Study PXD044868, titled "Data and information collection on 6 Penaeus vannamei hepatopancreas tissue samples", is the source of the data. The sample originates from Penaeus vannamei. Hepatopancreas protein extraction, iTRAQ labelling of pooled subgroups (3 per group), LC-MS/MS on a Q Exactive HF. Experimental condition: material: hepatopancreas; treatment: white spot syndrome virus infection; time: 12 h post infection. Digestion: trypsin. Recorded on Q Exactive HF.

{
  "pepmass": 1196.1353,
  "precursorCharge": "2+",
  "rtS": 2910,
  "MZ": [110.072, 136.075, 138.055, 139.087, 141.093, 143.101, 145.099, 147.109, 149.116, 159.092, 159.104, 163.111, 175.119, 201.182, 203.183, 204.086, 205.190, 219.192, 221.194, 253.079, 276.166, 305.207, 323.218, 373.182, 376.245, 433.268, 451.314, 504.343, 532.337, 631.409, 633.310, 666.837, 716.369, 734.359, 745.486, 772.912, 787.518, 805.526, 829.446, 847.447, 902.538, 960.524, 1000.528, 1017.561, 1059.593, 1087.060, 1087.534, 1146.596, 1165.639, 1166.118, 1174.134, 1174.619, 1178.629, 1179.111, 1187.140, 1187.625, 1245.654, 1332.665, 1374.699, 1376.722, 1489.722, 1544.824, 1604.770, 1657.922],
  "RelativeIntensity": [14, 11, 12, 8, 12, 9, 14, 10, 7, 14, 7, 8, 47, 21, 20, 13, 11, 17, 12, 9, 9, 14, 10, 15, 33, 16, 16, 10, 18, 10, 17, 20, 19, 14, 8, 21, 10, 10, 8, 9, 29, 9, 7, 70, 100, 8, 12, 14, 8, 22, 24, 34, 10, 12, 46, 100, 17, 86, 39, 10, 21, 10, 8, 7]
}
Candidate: (+304.21)-AGVVRDDEADVLLTGWNTR
Confidence in the match: 99%
Molecular formula: C96[13C]7H167N30[15N]O34
Calculated monoisotopic mass: 2390.2497 Da
Intensity explained: 70%
Matched peaks: 159.09 is immonium W, 175.12 is y1, 276.17 is y2, 373.18 is y3-NH3, 376.25 is b1, 433.27 is b2, 504.34 is a3, 532.34 is b3, 631.41 is b4, 633.31 is y5, 666.84 is b10^2, 716.37 is b11^2, 734.36 is y6, 772.91 is b12^2, 787.52 is b5, 829.45 is b13^2, 847.45 is y7, 902.54 is b6, 960.52 is y8, 1000.53 is b7-NH3, 1017.56 is b7, 1059.59 is y9, 1146.60 is b8, 1174.62 is y10, 1187.14 is precursor-H2O^2, 1187.63 is precursor-NH3^2, 1245.65 is y11, 1332.67 is b10, 1374.70 is y12, 1489.72 is y13, 1544.82 is b12, 1604.77 is y14, 1657.92 is b13